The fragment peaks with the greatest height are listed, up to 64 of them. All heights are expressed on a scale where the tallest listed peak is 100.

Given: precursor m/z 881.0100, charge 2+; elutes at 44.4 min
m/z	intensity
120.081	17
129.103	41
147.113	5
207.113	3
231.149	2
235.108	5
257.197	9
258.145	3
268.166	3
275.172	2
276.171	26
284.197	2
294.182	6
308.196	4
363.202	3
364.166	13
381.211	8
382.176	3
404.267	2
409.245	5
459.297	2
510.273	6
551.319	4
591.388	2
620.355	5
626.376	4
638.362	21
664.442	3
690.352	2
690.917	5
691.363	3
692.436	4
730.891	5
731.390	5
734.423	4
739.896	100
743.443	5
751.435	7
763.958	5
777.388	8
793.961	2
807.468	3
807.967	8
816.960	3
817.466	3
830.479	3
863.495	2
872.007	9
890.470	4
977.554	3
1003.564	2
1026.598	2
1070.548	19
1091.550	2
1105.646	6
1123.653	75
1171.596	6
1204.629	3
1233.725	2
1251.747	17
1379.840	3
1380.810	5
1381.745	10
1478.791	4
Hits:
1. FSFKKPFKLSGLSFK, secure, 99%
Mods: none | Molecular formula: C88H133N19O19 | Calculated mass: 1760.0025 Da | Matched intensity: 43% | Cleavages seen: 11 of 14 | Protein: MARCKS-related protein (MARCKSL1, P49006) | Protein's organism: Homo sapiens | Neutral mass: 1760.005 Da
Peak labels: [(147.113, "y1"), (294.182, "y2"), (381.211, "y3"), (551.319, "y5"), (751.435, "y7"), (1026.598, "y9"), (1251.747, "y11"), (626.376, "y11^2"), (1379.840, "y12"), (763.958, "y13^2"), (807.468, "y14^2"), (235.108, "b2"), (382.176, "b3"), (510.273, "b4"), (638.362, "b5"), (1380.810, "b12"), (734.423, "b13^2"), (129.103, "y1-18"), (276.171, "y2-18"), (363.202, "y3-18"), (1233.725, "y11-18"), (364.166, "b3-18"), (620.355, "b5-18"), (207.113, "a2"), (872.007, "p-18^2"), (257.197, "int(KK)"), (258.145, "int(LSG)"), (404.267, "int(FKK)"), (120.081, "immonium F")]

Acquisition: The sample originates from Homo sapiens. Proteins were cut into peptides with trypsin. Fragmentation technique: HCD.